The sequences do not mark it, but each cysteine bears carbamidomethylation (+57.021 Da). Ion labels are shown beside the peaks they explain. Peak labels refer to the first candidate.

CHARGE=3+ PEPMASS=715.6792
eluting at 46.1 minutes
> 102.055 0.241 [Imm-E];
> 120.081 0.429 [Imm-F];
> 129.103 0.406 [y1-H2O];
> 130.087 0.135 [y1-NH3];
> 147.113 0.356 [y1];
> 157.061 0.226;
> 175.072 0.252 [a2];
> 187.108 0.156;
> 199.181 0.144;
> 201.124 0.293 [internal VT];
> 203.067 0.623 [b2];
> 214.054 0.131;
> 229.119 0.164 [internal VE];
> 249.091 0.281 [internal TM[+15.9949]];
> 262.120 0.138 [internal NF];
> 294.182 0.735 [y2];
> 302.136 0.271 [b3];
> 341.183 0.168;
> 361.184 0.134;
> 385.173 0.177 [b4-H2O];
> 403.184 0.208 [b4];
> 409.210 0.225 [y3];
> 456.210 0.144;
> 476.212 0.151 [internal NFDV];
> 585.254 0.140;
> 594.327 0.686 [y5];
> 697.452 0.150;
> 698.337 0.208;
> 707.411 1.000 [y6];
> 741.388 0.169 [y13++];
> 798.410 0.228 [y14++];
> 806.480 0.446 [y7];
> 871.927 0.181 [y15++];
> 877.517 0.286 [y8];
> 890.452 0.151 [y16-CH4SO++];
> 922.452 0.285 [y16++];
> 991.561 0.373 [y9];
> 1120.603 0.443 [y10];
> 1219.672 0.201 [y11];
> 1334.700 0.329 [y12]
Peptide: SDVTM[+15.9949]NFDVENAVLGKDFK
Confidence in the match: high
Modified residues: oxidation on M5; Calculated mass: 2144.0096 Da; Bonds covered: 16 of 18; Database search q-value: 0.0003; Protein match: Coagulation factor XIII A chain (F13a1, Q8BH61); Species: Mus musculus; Measured neutral mass: 2144.016 Da; Order taken from the database: S1-D2, G15-K16

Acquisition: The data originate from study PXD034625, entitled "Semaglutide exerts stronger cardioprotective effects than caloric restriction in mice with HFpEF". The biological material was derived from Mus musculus. Recorded for this sample: material: blood plasma. Proteins were digested with trypsin. The method of fragmentation was HCD.